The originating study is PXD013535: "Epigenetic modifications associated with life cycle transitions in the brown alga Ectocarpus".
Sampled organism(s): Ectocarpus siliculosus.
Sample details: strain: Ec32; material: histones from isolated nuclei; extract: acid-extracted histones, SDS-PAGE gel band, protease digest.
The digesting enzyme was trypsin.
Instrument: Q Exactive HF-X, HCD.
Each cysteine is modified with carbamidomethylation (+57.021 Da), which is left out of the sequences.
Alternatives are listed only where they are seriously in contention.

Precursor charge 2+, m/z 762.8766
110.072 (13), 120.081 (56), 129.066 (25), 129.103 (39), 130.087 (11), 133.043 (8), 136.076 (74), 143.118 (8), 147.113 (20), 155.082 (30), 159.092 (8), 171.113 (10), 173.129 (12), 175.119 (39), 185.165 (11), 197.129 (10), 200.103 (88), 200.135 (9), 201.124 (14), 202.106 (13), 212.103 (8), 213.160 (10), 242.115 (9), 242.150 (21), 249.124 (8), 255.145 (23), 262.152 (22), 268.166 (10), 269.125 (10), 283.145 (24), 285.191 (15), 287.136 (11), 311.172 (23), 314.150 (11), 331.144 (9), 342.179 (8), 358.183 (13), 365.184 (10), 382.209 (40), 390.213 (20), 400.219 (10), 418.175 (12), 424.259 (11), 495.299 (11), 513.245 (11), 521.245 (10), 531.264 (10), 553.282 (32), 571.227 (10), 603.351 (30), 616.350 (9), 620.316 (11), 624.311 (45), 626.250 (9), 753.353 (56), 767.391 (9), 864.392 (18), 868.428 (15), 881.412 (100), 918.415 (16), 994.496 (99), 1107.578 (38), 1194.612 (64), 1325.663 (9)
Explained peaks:
- y1+, 175.119
- y2+, 262.152
- y3+, 390.213
- y5+, 624.311
- y6+, 753.353
- y7+, 881.412
- y8+, 994.496
- y9+, 1107.578
- y10+, 1194.612
- y11+, 1325.663
- b2+, 129.066
- b3+, 200.103
- b4+, 331.144
- b5+, 418.175
- b6+, 531.264
- y7-NH3+, 864.392
- b6-H2O+, 513.245
- int(SL-CO), 173.129
- int(SL), 201.124
- int(LQ), 242.150
- immonium Y, 136.076
Candidates, best first:
  GAAMSLLQEAYQSR [secure]
Formula: C64H105N19O22S
Calculated mass: 1523.7402 Da
Backbone bonds with an ion: 11 of 13
Protein: Mg-protoporphyrin IX chelatase (CHLD, D7G476)
Species: Ectocarpus siliculosus
Measured neutral mass: 1523.739 Da
Order not fixed by the main ion series: G1-A2, A10-Y11